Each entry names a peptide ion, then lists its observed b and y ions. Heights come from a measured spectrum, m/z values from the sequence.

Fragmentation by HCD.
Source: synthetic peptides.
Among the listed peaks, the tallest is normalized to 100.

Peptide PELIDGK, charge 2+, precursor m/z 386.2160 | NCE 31
147.113   35 y1, 204.134   100 y2, 227.103   80 b2, 319.161   59 y3, 340.187   41 b3, 432.245   29 y4
453.271   4 b4, 545.329   55 y5, 568.298   18 b5, 674.372   70 y6

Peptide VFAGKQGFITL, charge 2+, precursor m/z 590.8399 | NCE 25
132.102   8 y1, 233.150   81 y2, 247.144   59 b2, 318.181   12 b3, 346.234   4 y3, 375.203   2 b4
418.227   6 b8++, 467.771   7 y9++, 474.769   7 b9++, 493.302   1 y4, 503.298   4 b5, 525.293   19 b10++
541.306   14 y10++, 550.324   1 y5, 631.356   10 b6, 678.382   3 y6, 688.378   3 b7, 806.477   4 y7
835.446   27 b8, 863.499   27 y8, 934.536   100 y9, 948.530   57 b9, 1049.578   6 b10, 1081.604   9 y10

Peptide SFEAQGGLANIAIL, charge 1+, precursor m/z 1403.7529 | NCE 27
235.108   2 b2, 364.150   4 b3, 435.187   6 b4, 543.350   1 y5, 563.246   8 b5, 614.387   1 y6
620.267   5 b6, 677.289   11 b7, 727.471   1 y7, 784.493   2 y8, 790.373   30 b8, 841.514   6 y9
861.410   35 b9, 969.573   4 y10, 975.453   30 b10, 1040.610   3 y11, 1088.537   100 b11, 1159.574   46 b12
1169.652   1 y12, 1272.658   32 b13

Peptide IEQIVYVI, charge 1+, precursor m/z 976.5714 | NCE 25
231.170   6 y2, 243.134   10 b2, 371.193   100 b3, 394.234   6 y3, 484.277   67 b4, 583.345   72 b5
746.408   72 b6, 845.477   36 b7

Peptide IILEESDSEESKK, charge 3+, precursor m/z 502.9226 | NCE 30
147.113   15 y1, 227.175   32 b2, 275.208   5 y2, 362.240   6 y3, 455.212   5 y8++, 491.282   3 y4
519.733   17 y9++, 584.254   23 y10++, 620.325   5 y5, 640.796   100 y11++, 697.338   23 y12++, 707.357   17 y6
822.384   9 y7, 909.416   19 y8, 1038.459   26 y9, 1167.501   12 y10